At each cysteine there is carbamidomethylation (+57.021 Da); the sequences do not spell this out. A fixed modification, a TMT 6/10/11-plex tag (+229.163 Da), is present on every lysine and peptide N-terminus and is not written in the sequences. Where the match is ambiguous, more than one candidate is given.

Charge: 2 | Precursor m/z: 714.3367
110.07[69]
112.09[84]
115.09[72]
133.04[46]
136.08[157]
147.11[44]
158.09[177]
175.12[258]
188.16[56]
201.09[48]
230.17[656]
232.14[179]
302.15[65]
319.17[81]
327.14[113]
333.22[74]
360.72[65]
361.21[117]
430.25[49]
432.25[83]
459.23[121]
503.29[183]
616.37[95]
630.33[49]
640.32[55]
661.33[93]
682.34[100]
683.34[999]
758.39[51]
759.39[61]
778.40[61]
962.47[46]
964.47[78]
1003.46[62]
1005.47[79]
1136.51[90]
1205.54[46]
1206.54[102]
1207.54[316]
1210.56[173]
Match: MAALCEGM[Oxidation]SGR - 99%
Modified residues: oxidation on M8 | Theoretical neutral mass: 1426.6570 Da | Precursor mass error: +1.3 ppm | Explained intensity: 46% | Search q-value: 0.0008 | Precursor neutral mass: 1426.659 Da | Order taken from the database: C5-G7
Fragment matches: 112.09 = immonium R-NH3, 133.04 = immonium C(cam), 158.09 = y1-NH3, 175.12 = y1, 230.17 = whole tag, 232.14 = y2, 302.15 = y3-NH3, 319.17 = y3, 333.22 = a1, 361.21 = b1, 432.25 = b2, 459.23 = y5-CH4SO, 503.29 = b3, 616.37 = b4, 682.34 = prec-CH4SO^2, 758.39 = b5-H2O, 962.47 = b7, 1003.46 = y10-CH4SO

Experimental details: Source species: Drosophila melanogaster. Conditions of this sample: extract: iPOND streptavidin pull-down of EdU-labelled nascent chromatin; multiplexed conditions: EdU pulse and thymidine chase replicates. The peptides come from proteins digested with trypsin. The spectra were recorded with HCD fragmentation.